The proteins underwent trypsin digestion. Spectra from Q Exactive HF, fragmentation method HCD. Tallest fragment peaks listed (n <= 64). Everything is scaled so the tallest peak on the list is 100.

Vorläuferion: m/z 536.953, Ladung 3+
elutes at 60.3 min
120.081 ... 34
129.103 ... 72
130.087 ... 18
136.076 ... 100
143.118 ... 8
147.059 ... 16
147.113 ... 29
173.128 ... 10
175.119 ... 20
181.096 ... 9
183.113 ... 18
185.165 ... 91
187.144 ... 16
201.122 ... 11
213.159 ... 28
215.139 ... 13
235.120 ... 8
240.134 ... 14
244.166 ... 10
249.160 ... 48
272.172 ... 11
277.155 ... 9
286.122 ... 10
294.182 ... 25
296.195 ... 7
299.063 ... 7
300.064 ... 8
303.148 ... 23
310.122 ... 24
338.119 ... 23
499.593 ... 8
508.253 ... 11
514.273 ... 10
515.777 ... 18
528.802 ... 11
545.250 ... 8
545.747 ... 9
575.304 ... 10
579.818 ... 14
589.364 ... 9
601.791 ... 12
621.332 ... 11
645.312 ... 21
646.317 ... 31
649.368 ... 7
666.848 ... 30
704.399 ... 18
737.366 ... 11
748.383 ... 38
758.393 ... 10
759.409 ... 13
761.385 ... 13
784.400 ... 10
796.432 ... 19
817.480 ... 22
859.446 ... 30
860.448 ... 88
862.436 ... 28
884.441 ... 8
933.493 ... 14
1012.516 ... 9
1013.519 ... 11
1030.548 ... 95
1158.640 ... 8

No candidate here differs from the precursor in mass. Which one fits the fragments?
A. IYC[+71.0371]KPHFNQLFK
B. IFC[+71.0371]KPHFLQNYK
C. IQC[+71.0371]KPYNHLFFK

Choose A, IYC[+71.0371]KPHFNQLFK. Matching the b and y ions to the spectrum gives 13 for A, 2 for B and 3 for C.

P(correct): 0.90
Labelled peaks: 147.113 = y1 +K; 294.182 = y2 +F; 649.368 = y5 +NQL; 796.432 = y6 +F; 933.493 = y7 +H; 1030.548 = y8 +P; 515.777 = y8 2+; 1158.640 = y9 +K; 579.818 = y9 2+; 666.848 = y10 2+ +C[+71.0371]; 748.383 = y11 2+ +Y; 277.155 = b2 +IY; 601.791 = b9 2+; 129.103 = y1-H2O; 130.087 = y1-NH3; 1013.519 = y8-NH3; 249.160 = a2; 120.081 = immonium F; 136.076 = immonium Y